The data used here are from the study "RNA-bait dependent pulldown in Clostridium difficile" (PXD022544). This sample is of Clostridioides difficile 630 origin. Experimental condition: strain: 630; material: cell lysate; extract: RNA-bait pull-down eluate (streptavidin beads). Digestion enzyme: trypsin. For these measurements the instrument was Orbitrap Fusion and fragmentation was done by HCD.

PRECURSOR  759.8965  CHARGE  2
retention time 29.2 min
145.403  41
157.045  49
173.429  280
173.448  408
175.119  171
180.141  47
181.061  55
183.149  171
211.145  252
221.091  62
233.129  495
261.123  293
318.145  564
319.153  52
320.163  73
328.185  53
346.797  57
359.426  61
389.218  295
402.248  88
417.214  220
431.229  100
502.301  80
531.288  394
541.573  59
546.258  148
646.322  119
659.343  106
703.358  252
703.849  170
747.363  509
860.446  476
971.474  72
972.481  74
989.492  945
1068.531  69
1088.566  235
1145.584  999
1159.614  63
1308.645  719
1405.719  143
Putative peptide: IPYGVEITDENLR
Match confidence: very high
Precursor mass error: +3.9 ppm
Matched intensity: 81%
Bond coverage: 11 of 12
Neutral mass: 1517.778 Da
Order not shown by the fragments: N11-L12
Interpreted peaks:
* 175.119 = y1 +R
* 402.248 = y3 +NL
* 531.288 = y4 +E
* 646.322 = y5 +D
* 747.363 = y6 +T
* 860.446 = y7 +I
* 989.492 = y8 +E
* 1088.566 = y9 +V
* 1145.584 = y10 +G
* 1308.645 = y11 +Y
* 1405.719 = y12 +P
* 703.358 = y12^2+
* 211.145 = b2 +IP
* 431.229 = b4 +YG
* 659.343 = b6 +VE
* 971.474 = y8-18
* 972.481 = y8-17
* 183.149 = a2
* 221.091 = int(YG)
* 233.129 = int(PY-28)
* 261.123 = int(PY)
* 318.145 = int(PYG)
* 320.163 = int(YGV)
* 417.214 = int(PYGV)
* 546.258 = int(PYGVE)